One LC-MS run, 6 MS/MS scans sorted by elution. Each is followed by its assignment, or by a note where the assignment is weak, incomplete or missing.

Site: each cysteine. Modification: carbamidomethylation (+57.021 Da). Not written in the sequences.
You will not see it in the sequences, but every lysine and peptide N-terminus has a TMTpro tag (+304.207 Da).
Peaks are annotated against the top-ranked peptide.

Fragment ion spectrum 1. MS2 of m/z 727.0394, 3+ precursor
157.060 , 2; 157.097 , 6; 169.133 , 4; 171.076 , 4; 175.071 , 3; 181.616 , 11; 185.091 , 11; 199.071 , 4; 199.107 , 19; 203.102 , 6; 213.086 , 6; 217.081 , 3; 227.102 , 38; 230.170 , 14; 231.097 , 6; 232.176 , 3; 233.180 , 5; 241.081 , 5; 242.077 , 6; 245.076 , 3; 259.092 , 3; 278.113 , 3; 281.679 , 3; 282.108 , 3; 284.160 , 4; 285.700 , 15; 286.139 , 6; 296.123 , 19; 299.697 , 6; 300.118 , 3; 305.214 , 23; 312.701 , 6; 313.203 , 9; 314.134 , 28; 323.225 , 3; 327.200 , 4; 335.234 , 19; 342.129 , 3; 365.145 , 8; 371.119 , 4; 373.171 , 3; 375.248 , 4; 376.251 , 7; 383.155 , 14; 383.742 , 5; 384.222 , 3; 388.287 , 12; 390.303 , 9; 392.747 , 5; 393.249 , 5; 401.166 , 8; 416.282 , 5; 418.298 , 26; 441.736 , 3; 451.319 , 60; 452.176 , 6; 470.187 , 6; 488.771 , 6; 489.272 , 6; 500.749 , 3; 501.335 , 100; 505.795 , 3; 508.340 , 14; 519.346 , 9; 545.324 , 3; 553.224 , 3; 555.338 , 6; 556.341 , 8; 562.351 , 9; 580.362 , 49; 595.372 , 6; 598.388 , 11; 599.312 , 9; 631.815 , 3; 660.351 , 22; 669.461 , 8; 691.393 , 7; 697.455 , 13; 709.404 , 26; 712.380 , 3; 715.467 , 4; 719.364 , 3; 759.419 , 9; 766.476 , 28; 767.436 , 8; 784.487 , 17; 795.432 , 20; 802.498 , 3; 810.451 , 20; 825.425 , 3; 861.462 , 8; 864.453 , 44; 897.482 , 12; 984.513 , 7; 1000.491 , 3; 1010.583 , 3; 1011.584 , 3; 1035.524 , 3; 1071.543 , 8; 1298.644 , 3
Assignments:
451.319	y(1)
580.362	y(2)
709.404	y(3)
810.451	y(4)
897.482	y(5)
984.513	y(6)
1071.543	y(7)
418.298	b(1)
599.312	b(2)
795.432	b(4)
562.351	y(2)-H2O
281.679	y(2)-H2O 2+
691.393	y(3)-H2O
501.335	b(2)-H3PO4
598.388	b(3)-H3PO4
697.455	b(4)-H3PO4
784.487	b(5)-H3PO4
864.453	b(5)-H2O
1010.583	b(7)-H3PO4
390.303	a(1)
767.436	a(4)
157.060	int(SS-H2O)
157.097	int(SP-CO)
175.071	int(SS)
185.091	int(SP)
199.071	int(ES-H2O)
199.107	int(PE-CO)
203.102	int(TE-CO)
213.086	int(TE-H2O)
217.081	int(ES)
227.102	int(PE)
231.097	int(TE)
241.081	int(EE-H2O)
259.092	int(EE)
284.160	int(PVS)
296.123	int(SPE-H2O)
314.134	int(SPE)
401.166	int(SPES)
305.214	cleaved tag
1011.584	b(7)-H3PO4 iso1
Best match: LT[+79.9663]PVSPESSSTEEK [99%]
Observed mass: 2178.096 Da; Order not shown by the fragments: P3-V4, S5-E7

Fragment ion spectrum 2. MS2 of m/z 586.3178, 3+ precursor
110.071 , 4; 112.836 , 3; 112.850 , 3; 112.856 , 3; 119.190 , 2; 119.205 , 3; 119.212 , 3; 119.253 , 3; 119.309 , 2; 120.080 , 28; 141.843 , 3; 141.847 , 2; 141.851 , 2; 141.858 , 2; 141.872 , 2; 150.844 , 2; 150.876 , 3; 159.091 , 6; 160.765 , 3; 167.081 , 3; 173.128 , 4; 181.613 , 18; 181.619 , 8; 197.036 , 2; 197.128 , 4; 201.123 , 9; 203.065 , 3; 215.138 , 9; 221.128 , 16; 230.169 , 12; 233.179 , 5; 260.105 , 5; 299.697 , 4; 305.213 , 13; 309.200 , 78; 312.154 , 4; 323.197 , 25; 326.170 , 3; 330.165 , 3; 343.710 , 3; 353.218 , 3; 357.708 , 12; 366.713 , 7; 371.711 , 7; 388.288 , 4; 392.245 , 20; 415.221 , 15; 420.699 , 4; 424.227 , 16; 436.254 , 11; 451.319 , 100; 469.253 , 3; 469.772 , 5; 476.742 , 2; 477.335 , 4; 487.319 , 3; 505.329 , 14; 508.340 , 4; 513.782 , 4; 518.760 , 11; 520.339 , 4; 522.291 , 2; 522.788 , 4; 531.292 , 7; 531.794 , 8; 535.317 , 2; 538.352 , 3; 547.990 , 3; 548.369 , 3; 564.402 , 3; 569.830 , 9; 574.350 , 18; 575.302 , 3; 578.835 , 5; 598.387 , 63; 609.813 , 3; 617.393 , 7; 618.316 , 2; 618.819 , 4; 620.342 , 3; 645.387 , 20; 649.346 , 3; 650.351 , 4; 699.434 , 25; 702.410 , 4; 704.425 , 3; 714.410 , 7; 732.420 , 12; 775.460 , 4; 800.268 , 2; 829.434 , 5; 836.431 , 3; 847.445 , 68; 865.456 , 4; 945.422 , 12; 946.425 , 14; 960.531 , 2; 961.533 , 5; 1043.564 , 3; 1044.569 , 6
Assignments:
451.319	y(1)
598.387	y(2)
299.697	y(2) 2+
699.434	y(3)
392.245	b(1)
505.329	b(2)
945.422	b(6)
487.319	b(2)-H2O
574.350	b(3)-H3PO4
645.387	b(4)-H3PO4
732.420	b(5)-H3PO4
847.445	b(6)-H3PO4
960.531	b(7)-H3PO4
477.335	a(2)
197.128	int(LT-H2O)
203.065	int(SD)
215.138	int(LT)
312.154	int(DLT-H2O)
330.165	int(DLT)
120.080	imm. F
305.213	cleaved tag
946.425	b(6) iso1
Best match: SIS[+79.9663]ASDLTFK [95%]
Observed mass: 1755.932 Da; Order not shown by the fragments: S3-D6

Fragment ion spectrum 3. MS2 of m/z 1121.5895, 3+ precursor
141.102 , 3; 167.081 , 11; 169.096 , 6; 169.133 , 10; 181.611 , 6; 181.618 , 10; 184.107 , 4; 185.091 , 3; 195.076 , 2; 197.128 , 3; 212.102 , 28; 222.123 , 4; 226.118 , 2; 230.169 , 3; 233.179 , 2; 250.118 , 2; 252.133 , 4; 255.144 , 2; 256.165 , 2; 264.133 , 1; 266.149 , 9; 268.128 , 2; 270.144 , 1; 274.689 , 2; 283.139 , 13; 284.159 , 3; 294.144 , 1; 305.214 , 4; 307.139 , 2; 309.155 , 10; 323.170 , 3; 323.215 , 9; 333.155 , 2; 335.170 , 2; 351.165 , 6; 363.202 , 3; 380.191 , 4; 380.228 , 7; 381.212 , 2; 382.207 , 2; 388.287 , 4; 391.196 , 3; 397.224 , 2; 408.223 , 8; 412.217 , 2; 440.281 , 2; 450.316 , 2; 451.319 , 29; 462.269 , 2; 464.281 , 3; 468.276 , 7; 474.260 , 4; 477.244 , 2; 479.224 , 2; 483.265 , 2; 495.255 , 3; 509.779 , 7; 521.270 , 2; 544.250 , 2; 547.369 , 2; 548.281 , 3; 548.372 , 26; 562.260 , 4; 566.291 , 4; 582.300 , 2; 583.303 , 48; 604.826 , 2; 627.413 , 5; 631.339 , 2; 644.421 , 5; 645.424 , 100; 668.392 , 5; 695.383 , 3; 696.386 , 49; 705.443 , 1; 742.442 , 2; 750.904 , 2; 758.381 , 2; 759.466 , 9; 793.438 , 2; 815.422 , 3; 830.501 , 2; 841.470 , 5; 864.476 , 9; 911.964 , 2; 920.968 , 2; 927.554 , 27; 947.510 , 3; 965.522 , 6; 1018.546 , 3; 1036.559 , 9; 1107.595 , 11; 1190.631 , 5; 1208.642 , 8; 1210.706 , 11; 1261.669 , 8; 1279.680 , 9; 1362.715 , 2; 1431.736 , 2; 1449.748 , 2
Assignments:
451.319	y(1)
548.372	y(2)
274.689	y(2) 2+
645.424	y(3)
323.215	y(3) 2+
759.466	y(4)
830.501	y(5)
927.554	y(6)
464.281	y(6) 2+
1210.706	y(9)
468.276	b(1)
583.303	b(2)
696.386	b(3)
793.438	b(4)
864.476	b(5)
965.522	b(6)
1036.559	b(7)
1107.595	b(8)
1208.642	b(9)
1279.680	b(10)
627.413	y(3)-H2O
742.442	y(4)-NH3
947.510	b(6)-H2O
1018.546	b(7)-H2O
1190.631	b(9)-H2O
1261.669	b(10)-H2O
1362.715	b(11)-H2O
1449.748	b(12)-H3PO4
440.281	a(1)
668.392	a(3)
141.102	int(PA-CO)
167.081	int(PS-H2O)
169.096	int(PA)
169.133	int(PV-CO)
184.107	int(PN-CO)
185.091	int(PS)
197.128	int(PV)
212.102	int(PN)
252.133	int(PAT-H2O)
266.149	int(VPS-H2O)
270.144	int(PAT)
283.139	int(PAN)
284.159	int(VPS)
309.155	int(PNP)
380.191	int(PANP)
381.212	int(PVPS)
382.207	int(VPAN)
408.223	int(PNPV)
412.217	int(PATAA)
477.244	int(PANPP)
566.291	int(PSVPAN)
305.214	cleaved tag
Best match: YDIPATAATATS[+79.9663]PTPNPVPSVPANPPK [60%]; alternatively YDIPATAATATSPT[+79.9663]PNPVPSVPANPPK [25%]; alternatively YDIPATAATAT[+79.9663]SPTPNPVPSVPANPPK [10%]
Same sequence; the site is what is uncertain.
Observed mass: 3361.747 Da

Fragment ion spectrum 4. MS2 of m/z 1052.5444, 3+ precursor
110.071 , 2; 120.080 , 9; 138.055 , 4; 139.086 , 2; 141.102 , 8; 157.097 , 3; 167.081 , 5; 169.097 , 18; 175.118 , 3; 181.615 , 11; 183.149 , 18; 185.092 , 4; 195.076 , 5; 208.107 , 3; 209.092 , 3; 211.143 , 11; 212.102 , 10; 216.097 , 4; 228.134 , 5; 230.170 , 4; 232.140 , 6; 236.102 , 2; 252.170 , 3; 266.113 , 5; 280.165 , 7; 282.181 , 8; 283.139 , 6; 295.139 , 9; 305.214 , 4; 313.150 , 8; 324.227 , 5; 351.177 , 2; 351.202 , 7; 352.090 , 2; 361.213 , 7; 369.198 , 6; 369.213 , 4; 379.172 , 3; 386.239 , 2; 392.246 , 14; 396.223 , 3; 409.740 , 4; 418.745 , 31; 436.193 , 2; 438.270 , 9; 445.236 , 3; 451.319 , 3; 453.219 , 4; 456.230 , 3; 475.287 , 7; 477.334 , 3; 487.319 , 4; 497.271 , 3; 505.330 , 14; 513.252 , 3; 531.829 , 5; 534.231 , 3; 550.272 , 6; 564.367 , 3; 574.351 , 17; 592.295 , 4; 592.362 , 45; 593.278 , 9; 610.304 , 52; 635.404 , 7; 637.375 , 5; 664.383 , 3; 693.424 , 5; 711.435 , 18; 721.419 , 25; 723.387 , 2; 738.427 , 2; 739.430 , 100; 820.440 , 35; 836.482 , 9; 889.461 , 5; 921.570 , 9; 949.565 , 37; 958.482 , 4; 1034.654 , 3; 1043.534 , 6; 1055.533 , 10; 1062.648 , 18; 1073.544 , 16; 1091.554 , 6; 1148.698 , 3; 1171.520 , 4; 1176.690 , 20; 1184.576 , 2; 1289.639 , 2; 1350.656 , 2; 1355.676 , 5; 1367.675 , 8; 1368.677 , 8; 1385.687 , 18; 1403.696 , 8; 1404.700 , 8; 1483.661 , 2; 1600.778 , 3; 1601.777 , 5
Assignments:
175.118	y(1)
232.140	y(2)
369.198	y(3)
456.230	y(4)
513.252	y(5)
610.304	y(6)
723.387	y(7)
820.440	y(8)
1171.520	y(11)
1483.661	y(14)
392.246	b(1)
505.330	b(2)
592.362	b(3)
739.430	b(4)
836.482	b(5)
949.565	b(6)
1062.648	b(7)
1176.690	b(8)
592.295	y(6)-H2O
593.278	y(6)-NH3
889.461	y(9)-H3PO4
445.236	y(9)-H3PO4 2+
1073.544	y(11)-H3PO4
1385.687	y(14)-H3PO4
1600.778	y(16)-H3PO4
487.319	b(2)-H2O
574.351	b(3)-H2O
721.419	b(4)-H2O
477.334	a(2)
564.367	a(3)
711.435	a(4)
921.570	a(6)
1034.654	a(7)
1148.698	a(8)
141.102	int(PA-CO)
157.097	int(PS-CO)
167.081	int(PS-H2O)
169.097	int(PA)
183.149	int(PI-CO)
185.092	int(PS)
211.143	int(PI)
212.102	int(NP)
216.097	int(SQ)
228.134	int(LN)
282.181	int(PAL)
283.139	int(NPA)
295.139	int(SQP-H2O)
313.150	int(SQP)
324.227	int(PIL)
352.090	int(PSS[+79.9663])
369.213	int(PALS)
379.172	int(PGSH)
396.223	int(LNPA)
436.193	int(PGSHG)
438.270	int(PILN)
497.271	int(PALSQ)
110.071	imm. H
120.080	imm. F
305.214	cleaved tag
1601.777	y(16)-H3PO4 iso1
Best match: SLSFPILNPALSQPSQPSS[+79.9663]PLPGSHGR [98%]
Observed mass: 3154.611 Da; Order not shown by the fragments: P9-Q13, P14-Q16, P17-S19

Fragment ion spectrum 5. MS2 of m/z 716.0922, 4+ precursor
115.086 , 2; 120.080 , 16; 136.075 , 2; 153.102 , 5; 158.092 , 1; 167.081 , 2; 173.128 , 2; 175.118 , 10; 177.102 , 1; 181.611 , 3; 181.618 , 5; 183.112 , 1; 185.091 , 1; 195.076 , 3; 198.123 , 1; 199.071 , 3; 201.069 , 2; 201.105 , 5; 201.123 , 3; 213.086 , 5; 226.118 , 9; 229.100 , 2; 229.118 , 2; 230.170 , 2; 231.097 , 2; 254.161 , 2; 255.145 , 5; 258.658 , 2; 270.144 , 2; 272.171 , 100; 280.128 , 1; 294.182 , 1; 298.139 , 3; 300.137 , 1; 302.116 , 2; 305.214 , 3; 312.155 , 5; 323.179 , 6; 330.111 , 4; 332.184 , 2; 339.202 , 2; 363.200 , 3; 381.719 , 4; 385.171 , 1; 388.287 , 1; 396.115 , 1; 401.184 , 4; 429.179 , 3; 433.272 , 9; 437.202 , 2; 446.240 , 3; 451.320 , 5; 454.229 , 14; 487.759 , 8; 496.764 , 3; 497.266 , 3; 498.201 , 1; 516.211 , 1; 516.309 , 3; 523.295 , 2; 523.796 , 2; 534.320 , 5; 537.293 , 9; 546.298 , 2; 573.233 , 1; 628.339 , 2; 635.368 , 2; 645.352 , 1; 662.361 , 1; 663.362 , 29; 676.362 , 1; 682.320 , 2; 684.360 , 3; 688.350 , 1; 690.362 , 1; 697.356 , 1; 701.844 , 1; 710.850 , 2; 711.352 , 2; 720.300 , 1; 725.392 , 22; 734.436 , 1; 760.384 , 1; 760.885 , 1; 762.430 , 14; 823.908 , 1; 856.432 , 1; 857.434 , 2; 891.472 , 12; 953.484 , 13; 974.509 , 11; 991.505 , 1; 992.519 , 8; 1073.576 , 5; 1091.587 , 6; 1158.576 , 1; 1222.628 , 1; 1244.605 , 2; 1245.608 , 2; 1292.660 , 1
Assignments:
175.118	y(1)
272.171	y(2)
628.339	y(5)
725.392	y(6)
363.200	y(6) 2+
856.432	y(7)
953.484	y(8)
1244.605	y(11)
433.272	b(1)
534.320	b(2)
663.362	b(3)
762.430	b(4)
891.472	b(5)
992.519	b(6)
1091.587	b(7)
1222.628	b(8)
158.092	y(1)-NH3
254.161	y(2)-H2O
255.145	y(2)-NH3
516.309	b(2)-H2O
645.352	b(3)-H2O
974.509	b(6)-H2O
1073.576	b(7)-H2O
635.368	a(3)
734.436	a(4)
173.128	int(TV-CO)
183.112	int(TV-H2O)
185.091	int(DP-CO)
198.123	int(PQ-CO)
201.105	int(PM-CO)
201.123	int(TV)
213.086	int(DP)
226.118	int(PQ)
229.100	int(PM)
229.118	int(EV)
231.097	int(TE)
339.202	int(PQL)
396.115	int(S[+79.9663]EV)
454.229	int(PQLD)
682.320	int(PMPQLD)
120.080	imm. F
305.214	cleaved tag
1245.608	y(11) iso1
Best match: QTEVETVMS[+79.9663]EVSGFPMPQLDPR [98%]
Observed mass: 2860.340 Da; Order not shown by the fragments: S9-V11, S12-F14, Q18-D20

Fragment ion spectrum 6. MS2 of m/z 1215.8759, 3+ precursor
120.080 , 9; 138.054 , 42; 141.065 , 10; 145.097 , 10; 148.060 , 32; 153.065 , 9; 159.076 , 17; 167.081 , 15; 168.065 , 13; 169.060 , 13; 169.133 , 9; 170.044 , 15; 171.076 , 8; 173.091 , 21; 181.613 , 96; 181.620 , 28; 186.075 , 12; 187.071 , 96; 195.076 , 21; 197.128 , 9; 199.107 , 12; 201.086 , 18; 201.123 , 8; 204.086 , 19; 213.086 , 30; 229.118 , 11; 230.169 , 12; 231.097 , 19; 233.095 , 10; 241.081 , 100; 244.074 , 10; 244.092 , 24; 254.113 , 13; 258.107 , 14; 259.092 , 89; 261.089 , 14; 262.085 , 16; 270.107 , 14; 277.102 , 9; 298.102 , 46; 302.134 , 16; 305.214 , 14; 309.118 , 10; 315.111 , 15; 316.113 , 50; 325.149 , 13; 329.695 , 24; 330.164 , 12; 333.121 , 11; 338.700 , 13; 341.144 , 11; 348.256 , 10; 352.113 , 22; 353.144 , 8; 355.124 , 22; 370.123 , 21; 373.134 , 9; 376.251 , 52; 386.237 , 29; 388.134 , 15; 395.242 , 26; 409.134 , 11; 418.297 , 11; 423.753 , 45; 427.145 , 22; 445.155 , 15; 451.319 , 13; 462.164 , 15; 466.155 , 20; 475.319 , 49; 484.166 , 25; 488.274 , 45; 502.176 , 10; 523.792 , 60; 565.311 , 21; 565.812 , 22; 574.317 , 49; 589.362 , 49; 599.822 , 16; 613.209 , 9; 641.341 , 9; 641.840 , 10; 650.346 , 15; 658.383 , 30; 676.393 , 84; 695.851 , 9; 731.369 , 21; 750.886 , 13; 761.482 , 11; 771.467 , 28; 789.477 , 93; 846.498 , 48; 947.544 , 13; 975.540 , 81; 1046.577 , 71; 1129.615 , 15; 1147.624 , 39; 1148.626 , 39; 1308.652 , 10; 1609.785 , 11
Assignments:
148.060	y(1)
277.102	y(2)
376.251	b(1)
475.319	b(2)
589.362	b(3)
676.393	b(4)
789.477	b(5)
846.498	b(6)
975.540	b(7)
1046.577	b(8)
1147.624	b(9)
259.092	y(2)-H2O
388.134	y(3)-H2O
658.383	b(4)-H2O
771.467	b(5)-H2O
1129.615	b(9)-H2O
348.256	a(1)
761.482	a(5)
947.544	a(7)
244.092	int(GEG)
258.107	int(GEA)
298.102	int(EEG-H2O)
302.134	int(EAT)
315.111	int(ATC-H2O)
316.113	int(EEG)
330.164	int(VET)
333.121	int(ATC)
373.134	int(EGEG)
445.155	int(EEGE)
462.164	int(EATC)
305.214	cleaved tag
1148.626	b(9) iso1
Best match: AVNSLGEATCTAELIVETMEEGEGEGEEEEE [90%]
Observed mass: 3644.606 Da; Order not shown by the fragments: C10-E29

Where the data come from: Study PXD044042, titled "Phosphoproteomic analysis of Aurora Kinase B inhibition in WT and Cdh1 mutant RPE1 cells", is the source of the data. The specimen is from Homo sapiens. The study asks how inhibition of Aurora kinase B with barasertib changes protein phosphorylation in wild-type and Cdh1 mutant RPE1 cells. Conditions were multiplexed with TMT16 labelling, and phosphopeptides were enriched and analysed; both runs hold the pooled labelled mix. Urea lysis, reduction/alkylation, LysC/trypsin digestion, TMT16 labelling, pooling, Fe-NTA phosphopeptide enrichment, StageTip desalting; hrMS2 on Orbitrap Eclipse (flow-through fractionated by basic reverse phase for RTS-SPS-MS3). Sample conditions: strain: RPE1; material: cells; tmt mix: wild type and Cdh1 mutant, barasertib and untreated. The enzyme used for digestion was trypsin. MS instrument: Orbitrap Eclipse | fragmentation: HCD.